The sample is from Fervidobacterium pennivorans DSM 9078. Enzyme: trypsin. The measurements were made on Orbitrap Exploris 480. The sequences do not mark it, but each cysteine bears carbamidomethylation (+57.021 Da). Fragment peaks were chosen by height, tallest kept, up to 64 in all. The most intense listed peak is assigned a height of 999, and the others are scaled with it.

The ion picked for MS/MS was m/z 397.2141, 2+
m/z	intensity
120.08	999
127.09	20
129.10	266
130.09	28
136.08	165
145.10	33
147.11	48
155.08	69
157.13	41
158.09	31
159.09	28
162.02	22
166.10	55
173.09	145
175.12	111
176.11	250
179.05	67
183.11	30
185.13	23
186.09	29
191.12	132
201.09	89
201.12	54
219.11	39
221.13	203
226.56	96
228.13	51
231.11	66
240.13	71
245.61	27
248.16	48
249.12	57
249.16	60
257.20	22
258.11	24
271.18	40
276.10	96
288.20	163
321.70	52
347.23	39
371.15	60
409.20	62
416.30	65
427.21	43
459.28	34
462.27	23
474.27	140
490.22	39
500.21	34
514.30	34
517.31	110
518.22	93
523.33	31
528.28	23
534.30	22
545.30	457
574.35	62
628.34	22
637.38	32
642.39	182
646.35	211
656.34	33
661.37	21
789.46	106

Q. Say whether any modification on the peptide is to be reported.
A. Nope.

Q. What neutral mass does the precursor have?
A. Mass (neutral) 792.414 Da, computed as (m/z − 1.00728) × 2.

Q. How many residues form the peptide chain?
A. Length: 7 residues.

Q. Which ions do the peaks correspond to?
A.
120.08 imm. F
145.10 int. TA-CO
155.08 int. TA-H2O
158.09 y1-NH3
173.09 int. TA
175.12 y1
221.13 a2
231.11 b2-H2O
249.12 b2
258.11 int. AGE
271.18 y2-NH3
288.20 y2
474.27 y4
528.28 y5-NH3
545.30 y5
628.34 y6-H2O
646.35 y6

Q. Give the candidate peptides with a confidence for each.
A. {"FTAGELR": 0.99}

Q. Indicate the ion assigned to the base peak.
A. The peak at m/z 120.08 is assigned to imm. F, which represents the immonium ion of phenylalanine.

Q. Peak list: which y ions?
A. y1, y2, y4, y5 and y6.

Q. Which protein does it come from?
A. Dinitrogenase iron-molybdenum cofactor biosynthesis domain-containing protein (Ferpe_1872, H9UEH8), residues 137 to 143.

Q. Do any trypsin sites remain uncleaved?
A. No missed cleavages.